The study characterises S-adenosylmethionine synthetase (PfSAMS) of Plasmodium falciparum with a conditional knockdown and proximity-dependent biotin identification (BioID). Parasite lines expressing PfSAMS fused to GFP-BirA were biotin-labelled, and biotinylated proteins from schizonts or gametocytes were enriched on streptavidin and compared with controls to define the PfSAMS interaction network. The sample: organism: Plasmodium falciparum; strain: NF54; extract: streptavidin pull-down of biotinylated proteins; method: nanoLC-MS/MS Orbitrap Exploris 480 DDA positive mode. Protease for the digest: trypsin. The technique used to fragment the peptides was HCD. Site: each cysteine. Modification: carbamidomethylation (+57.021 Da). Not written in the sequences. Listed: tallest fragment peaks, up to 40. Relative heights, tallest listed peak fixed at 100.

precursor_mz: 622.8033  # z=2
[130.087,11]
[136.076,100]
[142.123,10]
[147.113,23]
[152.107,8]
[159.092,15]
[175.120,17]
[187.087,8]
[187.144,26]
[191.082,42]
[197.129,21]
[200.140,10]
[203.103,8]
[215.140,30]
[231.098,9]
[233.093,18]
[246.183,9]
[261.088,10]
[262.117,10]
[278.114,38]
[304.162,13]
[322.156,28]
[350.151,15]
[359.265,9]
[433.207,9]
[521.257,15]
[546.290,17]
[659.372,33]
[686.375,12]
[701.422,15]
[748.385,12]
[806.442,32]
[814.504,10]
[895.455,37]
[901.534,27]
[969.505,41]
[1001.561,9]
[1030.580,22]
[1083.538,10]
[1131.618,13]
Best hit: YWFNISSEAK
Conf.: 0.90
Bond coverage: 4 of 9
Neutral mass: 1243.592 Da
Ion assignments: 136.076 Y immonium, 895.455 y8, 322.156 a2, 147.113 y1, 159.092 W immonium, 350.151 b2, 521.257 y5, 748.385 y7, 130.087 y1-17, 200.140 y2-18
Likely also present: LTESIDNILVK [z=2] - 215.140 b2, 246.183 y2, 359.265 y3, 701.422 y6, 814.504 y7, 901.534 y8, 1030.580 y9